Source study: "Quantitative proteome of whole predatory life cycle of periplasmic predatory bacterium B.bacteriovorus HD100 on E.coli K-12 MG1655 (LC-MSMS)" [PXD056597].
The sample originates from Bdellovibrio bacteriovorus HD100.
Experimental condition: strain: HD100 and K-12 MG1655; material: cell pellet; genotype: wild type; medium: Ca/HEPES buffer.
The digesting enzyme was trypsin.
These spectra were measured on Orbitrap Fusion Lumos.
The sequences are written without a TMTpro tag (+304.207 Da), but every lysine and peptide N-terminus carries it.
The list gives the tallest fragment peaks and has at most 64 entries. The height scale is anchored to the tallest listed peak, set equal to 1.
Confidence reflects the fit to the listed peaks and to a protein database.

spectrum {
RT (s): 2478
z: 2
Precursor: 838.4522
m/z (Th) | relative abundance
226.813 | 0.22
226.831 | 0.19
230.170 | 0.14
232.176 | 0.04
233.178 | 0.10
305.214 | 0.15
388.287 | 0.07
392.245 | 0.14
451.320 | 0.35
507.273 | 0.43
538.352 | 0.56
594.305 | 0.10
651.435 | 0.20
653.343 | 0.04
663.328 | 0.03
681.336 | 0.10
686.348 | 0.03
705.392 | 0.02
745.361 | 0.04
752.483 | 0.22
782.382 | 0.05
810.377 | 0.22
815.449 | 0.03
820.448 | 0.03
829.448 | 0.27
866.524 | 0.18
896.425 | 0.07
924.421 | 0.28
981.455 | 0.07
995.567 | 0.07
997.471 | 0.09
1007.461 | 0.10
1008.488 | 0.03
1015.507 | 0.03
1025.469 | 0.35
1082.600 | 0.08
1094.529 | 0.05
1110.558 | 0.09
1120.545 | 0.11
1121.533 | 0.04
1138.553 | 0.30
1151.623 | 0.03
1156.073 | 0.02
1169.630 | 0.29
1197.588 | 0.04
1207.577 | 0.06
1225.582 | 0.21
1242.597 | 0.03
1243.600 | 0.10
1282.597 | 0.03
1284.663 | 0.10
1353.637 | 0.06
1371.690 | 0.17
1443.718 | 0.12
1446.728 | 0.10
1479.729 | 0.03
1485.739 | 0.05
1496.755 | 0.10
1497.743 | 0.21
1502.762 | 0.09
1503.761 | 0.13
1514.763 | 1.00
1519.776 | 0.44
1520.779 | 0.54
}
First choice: SDSSENTLSK (prob. 0.99)
Calculated mass: 1674.8921 Da | Error: -1.4 ppm | Bonds covered: 9 of 9 | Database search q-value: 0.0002 | Residues whose order the peaks leave open: none
Peak labels: 305.214: cleaved tag; 392.245: b1; 451.320: y1; 507.273: b2; 538.352: y2; 594.305: b3; 651.435: y3; 653.343: a4; 663.328: b4-H2O; 681.336: b4; 752.483: y4; 782.382: a5; 810.377: b5; 829.448: precursor-H2O++; 866.524: y5; 896.425: a6; 924.421: b6; 995.567: y6; 997.471: a7; 1007.461: b7-H2O; 1025.469: b7; 1082.600: y7; 1110.558: a8; 1120.545: b8-H2O; 1121.533: b8-NH3; 1138.553: b8; 1151.623: y8-H2O; 1169.630: y8; 1197.588: a9; 1207.577: b9-H2O; 1225.582: b9; 1284.663: y9